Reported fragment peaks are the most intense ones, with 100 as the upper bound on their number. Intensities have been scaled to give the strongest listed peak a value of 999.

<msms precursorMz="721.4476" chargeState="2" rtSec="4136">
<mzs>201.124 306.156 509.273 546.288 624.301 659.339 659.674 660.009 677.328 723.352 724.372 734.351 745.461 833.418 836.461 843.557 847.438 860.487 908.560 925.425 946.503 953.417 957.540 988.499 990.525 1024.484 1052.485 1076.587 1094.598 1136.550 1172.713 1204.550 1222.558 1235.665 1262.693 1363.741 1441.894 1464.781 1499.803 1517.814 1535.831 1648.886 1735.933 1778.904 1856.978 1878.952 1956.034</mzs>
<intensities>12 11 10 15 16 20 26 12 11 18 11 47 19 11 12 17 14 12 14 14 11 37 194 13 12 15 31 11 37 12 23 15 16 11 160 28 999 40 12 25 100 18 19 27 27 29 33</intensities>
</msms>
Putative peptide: LRESLPLVVFLR
Confidence: fairly confident, 90%
Chemical formula: C68H116N18O16
Monoisotopic mass: 1440.8817 Da
Backbone bonds with an ion: 3 of 11
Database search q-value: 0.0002
Neutral mass: 1440.881 Da
Fragment assignments: 843.557 (y_7), 908.560 (b_8), 1172.713 (y_10), 1441.894 (prec)

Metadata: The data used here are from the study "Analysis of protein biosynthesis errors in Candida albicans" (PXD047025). The sample under study is from Candida albicans. Recorded for this sample: strain: T0; genotype: wild type; material: cells; medium: YPD; time: exponential phase (OD 1.0-1.5). The proteins had been digested by trypsin. Note that the instrument was Q Exactive.